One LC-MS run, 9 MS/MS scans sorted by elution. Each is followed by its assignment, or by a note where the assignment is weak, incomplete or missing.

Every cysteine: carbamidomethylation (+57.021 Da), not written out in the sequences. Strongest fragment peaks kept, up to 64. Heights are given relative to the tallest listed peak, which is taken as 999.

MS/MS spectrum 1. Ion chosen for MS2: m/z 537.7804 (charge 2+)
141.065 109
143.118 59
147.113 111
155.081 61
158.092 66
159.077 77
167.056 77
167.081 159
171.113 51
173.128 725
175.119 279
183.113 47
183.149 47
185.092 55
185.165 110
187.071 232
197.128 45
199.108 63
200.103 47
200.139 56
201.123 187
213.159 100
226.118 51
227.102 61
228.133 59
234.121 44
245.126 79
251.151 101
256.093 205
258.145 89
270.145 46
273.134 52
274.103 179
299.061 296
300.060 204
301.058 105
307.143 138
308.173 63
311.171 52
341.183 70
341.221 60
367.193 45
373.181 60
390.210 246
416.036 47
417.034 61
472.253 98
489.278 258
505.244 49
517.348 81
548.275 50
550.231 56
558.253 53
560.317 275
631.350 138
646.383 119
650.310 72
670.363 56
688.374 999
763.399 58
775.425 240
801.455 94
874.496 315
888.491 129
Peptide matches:
  ADSLGAAVGASR [0.99]
Species: Madurella mycetomatis; Measured neutral mass: 1073.546 Da
Ions assigned:
141.065 109 ?
143.118 59 LG-CO internal
147.113 111 ?
155.081 61 ?
158.092 66 y1-NH3
159.077 77 a2
167.056 77 ?
167.081 159 ?
171.113 51 LG internal
173.128 725 SL-CO internal
175.119 279 y1
183.113 47 SL-H2O internal
183.149 47 ?
185.092 55 ?
185.165 110 ?
187.071 232 b2
197.128 45 ?
199.108 63 ?
200.103 47 GAA internal
200.139 56 ?
201.123 187 SL internal
213.159 100 ?
226.118 51 ?
227.102 61 ?
228.133 59 AVG internal
234.121 44 ?
245.126 79 y2-NH3
251.151 101 ?
256.093 205 b3-H2O
258.145 89 SLG internal
270.145 46 ?
273.134 52 ?
274.103 179 b3
299.061 296 ?
300.060 204 ?
301.058 105 ?
307.143 138 ?
308.173 63 ?
311.171 52 ?
341.183 70 ?
341.221 60 ?
367.193 45 ?
373.181 60 y4-NH3
390.210 246 y4
416.036 47 ?
417.034 61 ?
472.253 98 y5-NH3
489.278 258 y5
505.244 49 ?
517.348 81 ?
548.275 50 ?
550.231 56 ?
558.253 53 ?
560.317 275 y6
631.350 138 y7
646.383 119 ?
650.310 72 ?
670.363 56 y8-H2O
688.374 999 y8
763.399 58 ?
775.425 240 ?
801.455 94 y9
874.496 315 ?
888.491 129 y10

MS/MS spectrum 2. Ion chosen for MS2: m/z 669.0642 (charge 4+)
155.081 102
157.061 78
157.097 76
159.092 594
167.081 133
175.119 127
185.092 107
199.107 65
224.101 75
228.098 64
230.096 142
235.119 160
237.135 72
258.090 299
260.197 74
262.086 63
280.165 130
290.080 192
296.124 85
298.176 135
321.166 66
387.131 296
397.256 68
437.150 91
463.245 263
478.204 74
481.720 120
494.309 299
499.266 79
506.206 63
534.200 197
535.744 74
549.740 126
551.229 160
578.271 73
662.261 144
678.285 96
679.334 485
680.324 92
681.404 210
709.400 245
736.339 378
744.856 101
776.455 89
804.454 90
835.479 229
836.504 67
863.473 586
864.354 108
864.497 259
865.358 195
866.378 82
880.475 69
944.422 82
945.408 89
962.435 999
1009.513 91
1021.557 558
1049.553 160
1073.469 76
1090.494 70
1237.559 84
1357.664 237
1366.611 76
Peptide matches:
  SSAPRPLPGWPCEFQPEGTDCKR with an M+1 precursor [0.99]
Species: Madurella mycetomatis; Measured neutral mass: 2672.228 Da (M+1 peak)
Ions assigned:
155.081 102 ?
157.061 78 b2-H2O
157.097 76 ?
159.092 594 imm W
167.081 133 ?
175.119 127 y1
185.092 107 ?
199.107 65 ?
224.101 75 ?
228.098 64 b3-H2O
230.096 142 ?
235.119 160 ?
237.135 72 ?
258.090 299 ?
260.197 74 ?
262.086 63 ?
280.165 130 ?
290.080 192 ?
296.124 85 ?
298.176 135 ?
321.166 66 ?
387.131 296 PCE internal
397.256 68 ?
437.150 91 CEF internal
463.245 263 y3
478.204 74 ?
481.720 120 y8(2+)
494.309 299 ?
499.266 79 b5
506.206 63 ?
534.200 197 PCEF internal
535.744 74 ?
549.740 126 ?
551.229 160 ?
578.271 73 y4
662.261 144 PCEFQ internal
678.285 96 ?
679.334 485 ?
680.324 92 ?
681.404 210 a7
709.400 245 b7
736.339 378 y6
744.856 101 ?
776.455 89 ?
804.454 90 ?
835.479 229 a9
836.504 67 ?
863.473 586 b9
864.354 108 ?
864.497 259 ?
865.358 195 ?
866.378 82 ?
880.475 69 ?
944.422 82 y8-H2O
945.408 89 y8-NH3
962.435 999 y8
1009.513 91 ?
1021.557 558 a10
1049.553 160 b10
1073.469 76 y9-NH3
1090.494 70 y9
1237.559 84 y10
1357.664 237 ?
1366.611 76 y11

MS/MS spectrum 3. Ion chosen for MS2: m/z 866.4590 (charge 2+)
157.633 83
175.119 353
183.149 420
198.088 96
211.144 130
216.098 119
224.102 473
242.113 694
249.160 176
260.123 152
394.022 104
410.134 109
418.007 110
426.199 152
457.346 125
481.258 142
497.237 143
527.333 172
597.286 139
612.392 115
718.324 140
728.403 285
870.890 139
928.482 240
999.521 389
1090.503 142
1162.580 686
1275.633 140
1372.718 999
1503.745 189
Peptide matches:
  ASTVPIYAAENSPAAIR with an M+1 precursor [0.99]
Species: Madurella mycetomatis; Measured neutral mass: 1730.903 Da (M+1 peak)
Ions assigned:
157.633 83 ?
175.119 353 y1
183.149 420 PI-CO internal
198.088 96 ?
211.144 130 PI internal
216.098 119 ?
224.102 473 ?
242.113 694 b3-H2O
249.160 176 ?
260.123 152 b3
394.022 104 ?
410.134 109 ?
418.007 110 ?
426.199 152 ?
457.346 125 ?
481.258 142 ?
497.237 143 ?
527.333 172 y5
597.286 139 ?
612.392 115 ?
718.324 140 ?
728.403 285 y7
870.890 139 ?
928.482 240 y9
999.521 389 y10
1090.503 142 ?
1162.580 686 y11
1275.633 140 ?
1372.718 999 y13
1503.745 189 ?

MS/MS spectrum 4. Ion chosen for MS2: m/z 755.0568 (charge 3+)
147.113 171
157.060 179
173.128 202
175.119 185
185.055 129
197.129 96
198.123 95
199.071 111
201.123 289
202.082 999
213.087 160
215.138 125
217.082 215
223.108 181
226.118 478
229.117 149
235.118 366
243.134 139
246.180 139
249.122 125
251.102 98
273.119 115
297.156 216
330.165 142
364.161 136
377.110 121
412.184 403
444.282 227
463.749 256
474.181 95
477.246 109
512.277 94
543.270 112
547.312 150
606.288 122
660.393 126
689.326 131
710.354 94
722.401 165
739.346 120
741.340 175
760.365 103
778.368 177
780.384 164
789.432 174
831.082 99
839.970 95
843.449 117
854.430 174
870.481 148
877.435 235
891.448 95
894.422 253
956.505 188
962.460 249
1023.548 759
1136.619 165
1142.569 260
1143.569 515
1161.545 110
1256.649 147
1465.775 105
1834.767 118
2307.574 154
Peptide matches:
  SNAPQADLSEILPHEIETAVK with an M+1 precursor [0.95]
Species: Madurella mycetomatis; Measured neutral mass: 2262.149 Da (M+1 peak)
Ions assigned:
147.113 171 y1
157.060 179 ?
173.128 202 ?
175.119 185 ?
185.055 129 b2-NH3
197.129 96 ?
198.123 95 ?
199.071 111 ?
201.123 289 y4-NH3(2+)
202.082 999 b2
213.087 160 ?
215.138 125 ?
217.082 215 ?
223.108 181 ?
226.118 478 ?
229.117 149 ?
235.118 366 ?
243.134 139 ?
246.180 139 y2
249.122 125 ?
251.102 98 ?
273.119 115 b3
297.156 216 APQ internal
330.165 142 LSE internal
364.161 136 PHE internal
377.110 121 ?
412.184 403 PQAD internal
444.282 227 ?
463.749 256 y8(2+)
474.181 95 ?
477.246 109 LPHE internal
512.277 94 y9(2+)
543.270 112 ?
547.312 150 y5
606.288 122 PHEIE internal
660.393 126 y6
689.326 131 ?
710.354 94 ?
722.401 165 ?
739.346 120 ?
741.340 175 ?
760.365 103 ?
778.368 177 ?
780.384 164 ?
789.432 174 y7
831.082 99 ?
839.970 95 ?
843.449 117 ?
854.430 174 ?
870.481 148 ?
877.435 235 ?
891.448 95 ?
894.422 253 ?
956.505 188 ?
962.460 249 ?
1023.548 759 y9
1136.619 165 y10
1142.569 260 ?
1143.569 515 ?
1161.545 110 ?
1256.649 147 ?
1465.775 105 y13
1834.767 118 ?
2307.574 154 ?

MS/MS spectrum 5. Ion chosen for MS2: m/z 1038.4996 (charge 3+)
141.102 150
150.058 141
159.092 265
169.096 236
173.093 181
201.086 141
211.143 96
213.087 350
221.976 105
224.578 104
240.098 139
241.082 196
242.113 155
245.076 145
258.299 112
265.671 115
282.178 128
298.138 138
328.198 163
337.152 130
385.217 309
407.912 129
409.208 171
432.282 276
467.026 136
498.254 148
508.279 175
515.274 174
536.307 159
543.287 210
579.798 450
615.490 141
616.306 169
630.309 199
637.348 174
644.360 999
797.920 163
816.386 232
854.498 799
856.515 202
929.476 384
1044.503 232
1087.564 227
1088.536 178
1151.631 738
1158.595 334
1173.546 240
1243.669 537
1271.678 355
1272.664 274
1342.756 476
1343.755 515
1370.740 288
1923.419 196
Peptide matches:
  KGLSEDWIDESATAAEEQ(+0.98)PAEPLPDLTAK with an M+1 precursor [0.80]
  KGLSEDWIDESATAAEEQPAEPLPDLTAK with an M+2 precursor [0.10]
Species: Madurella mycetomatis; Measured neutral mass: 3112.477 Da (M+1 peak)
Ions assigned (top candidate):
141.102 150 b3-H2O(2+)
150.058 141 ?
159.092 265 imm W
169.096 236 b2-NH3
173.093 181 ?
201.086 141 ?
211.143 96 ?
213.087 350 ?
221.976 105 ?
224.578 104 ?
240.098 139 ?
241.082 196 ?
242.113 155 ?
245.076 145 ?
258.299 112 ?
265.671 115 ?
282.178 128 b3-NH3
298.138 138 Q(+0.98)PA internal
328.198 163 ?
337.152 130 ?
385.217 309 ?
407.912 129 ?
409.208 171 ?
432.282 276 y4
467.026 136 ?
498.254 148 b5-NH3
508.279 175 PAEPL internal
515.274 174 b5
536.307 159 PLPDL internal
543.287 210 ?
579.798 450 ?
615.490 141 ?
616.306 169 ?
630.309 199 b6
637.348 174 ?
644.360 999 y6
797.920 163 ?
816.386 232 b7
854.498 799 y8
856.515 202 ?
929.476 384 b8
1044.503 232 b9
1087.564 227 ?
1088.536 178 ?
1151.631 738 y11
1158.595 334 ?
1173.546 240 b10
1243.669 537 ?
1271.678 355 ?
1272.664 274 ?
1342.756 476 ?
1343.755 515 ?
1370.740 288 ?
1923.419 196 ?

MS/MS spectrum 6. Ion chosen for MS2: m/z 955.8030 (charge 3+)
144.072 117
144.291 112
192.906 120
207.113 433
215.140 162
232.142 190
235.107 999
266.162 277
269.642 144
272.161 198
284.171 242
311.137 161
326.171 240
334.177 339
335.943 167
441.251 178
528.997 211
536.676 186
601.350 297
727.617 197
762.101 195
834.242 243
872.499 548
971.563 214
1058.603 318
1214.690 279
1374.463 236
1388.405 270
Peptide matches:
  YAVACDPIDGSSNLDAGVSVGTIFGIHK with an M+2 precursor [0.85]
  anything else [0.15]
Species: Madurella mycetomatis; Measured neutral mass: 2864.387 Da (M+2 peak)
Ions assigned:
144.072 117 ?
144.291 112 ?
192.906 120 ?
207.113 433 a2
215.140 162 TI internal
232.142 190 ?
235.107 999 b2
266.162 277 y2-H2O
269.642 144 ?
272.161 198 GTI internal
284.171 242 y2
311.137 161 ?
326.171 240 DPI internal
334.177 339 b3
335.943 167 ?
441.251 178 ?
528.997 211 ?
536.676 186 ?
601.350 297 y5
727.617 197 ?
762.101 195 ?
834.242 243 ?
872.499 548 y8
971.563 214 y9
1058.603 318 y10
1214.690 279 y12
1374.463 236 ?
1388.405 270 ?

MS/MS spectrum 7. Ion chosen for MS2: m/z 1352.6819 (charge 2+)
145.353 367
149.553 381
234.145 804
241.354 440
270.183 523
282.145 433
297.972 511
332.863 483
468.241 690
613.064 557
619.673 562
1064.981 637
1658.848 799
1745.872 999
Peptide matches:
  GVIEPTFVDSPLYKDQGIEFFSSK with an M+1 precursor [0.60]
  anything else [0.40]
Measured neutral mass: 2703.349 Da (M+1 peak)
Ions assigned:
145.353 367 ?
149.553 381 ?
234.145 804 y2
241.354 440 ?
270.183 523 b3
282.145 433 ?
297.972 511 ?
332.863 483 ?
468.241 690 y4
613.064 557 ?
619.673 562 ?
1064.981 637 ?
1658.848 799 y14
1745.872 999 y15

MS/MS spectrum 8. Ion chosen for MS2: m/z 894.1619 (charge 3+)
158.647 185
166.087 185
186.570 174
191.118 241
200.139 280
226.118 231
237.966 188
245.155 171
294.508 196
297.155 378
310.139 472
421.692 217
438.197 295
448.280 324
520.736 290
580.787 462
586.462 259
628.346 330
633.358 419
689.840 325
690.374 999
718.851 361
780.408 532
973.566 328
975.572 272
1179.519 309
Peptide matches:
  AFPGAALGANQPETAVLVGLLGGQSTIK [0.60]
  anything else [0.40]
Measured neutral mass: 2679.464 Da
Ions assigned:
158.647 185 ?
166.087 185 ?
186.570 174 ?
191.118 241 a2
200.139 280 ?
226.118 231 PGA internal
237.966 188 ?
245.155 171 ?
294.508 196 ?
297.155 378 PGAA internal
310.139 472 ?
421.692 217 ?
438.197 295 ?
448.280 324 y4
520.736 290 ?
580.787 462 ?
586.462 259 ?
628.346 330 b7
633.358 419 y6
689.840 325 ?
690.374 999 y7
718.851 361 ?
780.408 532 ?
973.566 328 y10
975.572 272 ?
1179.519 309 ?

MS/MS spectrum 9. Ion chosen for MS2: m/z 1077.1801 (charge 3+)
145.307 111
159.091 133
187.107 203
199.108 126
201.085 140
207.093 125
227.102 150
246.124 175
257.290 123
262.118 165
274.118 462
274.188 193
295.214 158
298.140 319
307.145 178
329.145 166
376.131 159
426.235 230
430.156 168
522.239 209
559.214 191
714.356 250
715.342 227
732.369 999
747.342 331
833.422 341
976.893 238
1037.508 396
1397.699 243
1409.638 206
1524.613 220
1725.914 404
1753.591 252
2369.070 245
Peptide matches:
  VAAGFGDEIVNEADVDDIGFGVGFTPLNTCK with an M+2 precursor [0.60]
  anything else [0.40]
Measured neutral mass: 3228.518 Da (M+2 peak)
Ions assigned:
145.307 111 ?
159.091 133 ?
187.107 203 ?
199.108 126 ?
201.085 140 ?
207.093 125 ?
227.102 150 ?
246.124 175 ?
257.290 123 ?
262.118 165 GFG internal
274.118 462 ?
274.188 193 ?
295.214 158 ?
298.140 319 ?
307.145 178 y2
329.145 166 ?
376.131 159 NTC internal
426.235 230 TPLN internal
430.156 168 NEAD internal
522.239 209 y4
559.214 191 ?
714.356 250 y6-H2O
715.342 227 y6-NH3
732.369 999 y6
747.342 331 b8
833.422 341 y7
976.893 238 ?
1037.508 396 y9
1397.699 243 y13
1409.638 206 ?
1524.613 220 ?
1725.914 404 ?
1753.591 252 ?
2369.070 245 ?

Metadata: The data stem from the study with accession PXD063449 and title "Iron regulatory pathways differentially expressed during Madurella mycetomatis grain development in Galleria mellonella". This one is from Madurella mycetomatis. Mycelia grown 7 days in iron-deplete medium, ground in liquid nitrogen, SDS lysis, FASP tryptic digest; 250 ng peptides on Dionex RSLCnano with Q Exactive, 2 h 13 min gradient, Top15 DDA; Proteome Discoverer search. Sample conditions: strain: MM55; material: mycelia; treatment: iron limitation; time: 7 days; medium: iron-deplete yeast nitrogen base with glucose and glutamine, pH 6.5; extract: SDS lysate, FASP tryptic digest. Peptides were produced with trypsin as the protease. Acquired on Q Exactive with HCD.